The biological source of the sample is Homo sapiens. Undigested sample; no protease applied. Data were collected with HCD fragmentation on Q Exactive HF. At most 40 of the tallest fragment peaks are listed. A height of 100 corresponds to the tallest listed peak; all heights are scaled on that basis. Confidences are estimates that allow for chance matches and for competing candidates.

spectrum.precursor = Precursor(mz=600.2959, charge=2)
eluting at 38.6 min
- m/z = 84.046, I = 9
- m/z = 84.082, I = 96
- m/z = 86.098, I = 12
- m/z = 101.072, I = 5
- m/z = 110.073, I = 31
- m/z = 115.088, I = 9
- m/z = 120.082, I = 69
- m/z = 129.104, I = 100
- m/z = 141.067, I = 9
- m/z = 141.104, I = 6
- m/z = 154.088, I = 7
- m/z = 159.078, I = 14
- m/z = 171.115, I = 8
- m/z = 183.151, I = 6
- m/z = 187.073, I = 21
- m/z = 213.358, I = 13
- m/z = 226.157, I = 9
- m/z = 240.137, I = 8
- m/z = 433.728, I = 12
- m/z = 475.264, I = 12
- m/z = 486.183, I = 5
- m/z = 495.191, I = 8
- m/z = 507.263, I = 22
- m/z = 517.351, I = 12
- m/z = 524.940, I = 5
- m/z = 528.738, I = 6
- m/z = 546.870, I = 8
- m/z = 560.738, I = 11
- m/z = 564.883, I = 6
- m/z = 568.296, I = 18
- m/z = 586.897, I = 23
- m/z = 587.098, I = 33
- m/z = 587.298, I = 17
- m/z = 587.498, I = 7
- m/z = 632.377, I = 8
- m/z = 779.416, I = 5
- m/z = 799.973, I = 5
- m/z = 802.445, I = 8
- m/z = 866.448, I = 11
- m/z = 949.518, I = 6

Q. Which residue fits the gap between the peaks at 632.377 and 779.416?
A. Spacing 147.039 -> methionine (M) with oxidation, residue mass 147.035.

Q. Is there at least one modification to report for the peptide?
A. Yes, report oxidation on M5.

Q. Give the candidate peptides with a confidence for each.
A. GEFSM(+15.99)DLRTK
Probability correct: 0.99
Alternatives: none

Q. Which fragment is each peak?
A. 84.046 Imm-E-H2O | 84.082 Imm-K-NH3 | 86.098 Imm-L/I | 120.082 Imm-F | 129.104 y1-H2O | 159.078 a2 | 187.073 b2 | 433.728 y7^2 | 475.264 y8-CH4SO^2 | 507.263 y8^2 | 517.351 y4 | 568.296 prec-CH4SO^2 | 632.377 y5 | 779.416 y6 | 802.445 y7-CH4SO | 866.448 y7 | 949.518 y8-CH4SO